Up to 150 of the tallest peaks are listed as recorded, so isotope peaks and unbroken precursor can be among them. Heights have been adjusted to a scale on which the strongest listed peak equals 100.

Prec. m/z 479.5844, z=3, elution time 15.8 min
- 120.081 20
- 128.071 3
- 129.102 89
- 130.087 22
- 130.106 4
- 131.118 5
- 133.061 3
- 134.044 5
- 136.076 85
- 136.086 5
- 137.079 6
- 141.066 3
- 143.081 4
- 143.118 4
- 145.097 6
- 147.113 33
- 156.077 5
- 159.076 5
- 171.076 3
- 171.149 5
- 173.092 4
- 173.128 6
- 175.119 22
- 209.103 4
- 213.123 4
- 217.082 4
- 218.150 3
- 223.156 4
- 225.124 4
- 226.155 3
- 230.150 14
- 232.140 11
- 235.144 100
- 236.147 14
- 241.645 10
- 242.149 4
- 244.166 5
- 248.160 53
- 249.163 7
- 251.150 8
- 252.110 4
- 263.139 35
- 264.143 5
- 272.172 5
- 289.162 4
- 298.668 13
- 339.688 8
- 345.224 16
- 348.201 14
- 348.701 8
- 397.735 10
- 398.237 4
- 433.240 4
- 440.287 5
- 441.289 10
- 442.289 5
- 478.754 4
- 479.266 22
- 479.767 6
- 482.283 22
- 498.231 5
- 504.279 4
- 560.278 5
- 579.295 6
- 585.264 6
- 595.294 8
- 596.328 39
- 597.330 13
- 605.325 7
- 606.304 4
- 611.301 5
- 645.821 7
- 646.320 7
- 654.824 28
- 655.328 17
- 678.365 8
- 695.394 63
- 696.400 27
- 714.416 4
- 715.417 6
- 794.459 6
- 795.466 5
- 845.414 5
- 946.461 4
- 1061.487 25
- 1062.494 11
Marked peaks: {"147.113": "y1 +K", "248.160": "y2 +T", "611.301": "y5 +FTD", "606.304": "y10²⁺", "654.824": "y11²⁺ +P", "226.155": "b2 +KP", "235.144": "b4²⁺ +SR", "595.294": "b10²⁺", "645.821": "b11²⁺ +T", "129.102": "y1-H2O", "130.087": "y1-NH3", "230.150": "y2-H2O", "173.092": "y3-H2O²⁺", "646.320": "y11-NH3²⁺", "585.264": "int(PSRDE)", "120.081": "imm(F)", "130.106": "y1-H2O iso1", "249.163": "y2 iso1", "655.328": "y11²⁺ iso1"}
Proposed sequence: KPSRDELFTDTK (0.99)
Modified residues: none
Formula: C62H101N17O22
Error: +0.5 ppm
Intensity explained: 38%
Bonds covered: 6 of 11
Source protein: Carnitine O-palmitoyltransferase 2, mitochondrial (Cpt2, P52825)
Location: 228-239
Peptide ends: one end was not made by the enzyme
Residues whose order the peaks leave open: S3-R4, D5-L7, F8-D10

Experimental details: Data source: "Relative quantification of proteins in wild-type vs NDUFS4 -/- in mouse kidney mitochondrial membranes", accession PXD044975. Sample species: Mus musculus. Proteolytic enzyme: trypsin. Data were collected with HCD fragmentation on Q Exactive HF.